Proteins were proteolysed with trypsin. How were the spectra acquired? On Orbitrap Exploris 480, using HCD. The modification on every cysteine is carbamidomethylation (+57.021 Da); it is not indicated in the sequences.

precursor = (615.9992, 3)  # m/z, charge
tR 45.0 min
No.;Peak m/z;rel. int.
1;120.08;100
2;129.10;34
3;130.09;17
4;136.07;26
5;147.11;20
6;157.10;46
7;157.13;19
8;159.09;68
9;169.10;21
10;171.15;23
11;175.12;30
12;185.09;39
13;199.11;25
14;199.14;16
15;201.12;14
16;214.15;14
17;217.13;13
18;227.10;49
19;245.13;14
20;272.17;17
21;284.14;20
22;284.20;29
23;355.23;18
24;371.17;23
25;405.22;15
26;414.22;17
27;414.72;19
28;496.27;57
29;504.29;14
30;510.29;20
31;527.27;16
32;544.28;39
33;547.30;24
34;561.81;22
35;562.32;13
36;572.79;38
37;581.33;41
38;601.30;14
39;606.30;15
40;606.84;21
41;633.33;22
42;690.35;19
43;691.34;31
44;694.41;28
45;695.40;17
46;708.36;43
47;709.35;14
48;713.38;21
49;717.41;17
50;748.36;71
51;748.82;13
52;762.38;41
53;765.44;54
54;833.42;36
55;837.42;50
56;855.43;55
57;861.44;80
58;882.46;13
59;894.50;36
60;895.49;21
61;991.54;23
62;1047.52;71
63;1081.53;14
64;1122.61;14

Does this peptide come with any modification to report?
No.

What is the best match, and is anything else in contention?
1. VVLHGDSFPEALAYSLK, probability 99%

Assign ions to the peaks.
147.11,y1+
510.29,y4+
581.33,y5+
694.41,y6+
765.44,y7+
894.50,y8+
991.54,y9+
496.27,y9++
199.14,b2+
708.36,b7+
855.43,b8+
1081.53,b10+
633.33,b12++
129.10,y1-H2O+
130.09,y1-NH3+
690.35,b7-H2O+
837.42,b8-H2O+
171.15,a2+
120.08,imm F
136.07,imm Y

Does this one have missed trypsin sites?
Zero.

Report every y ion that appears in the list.
y1, y4, y5, y6, y7, y8 and y9.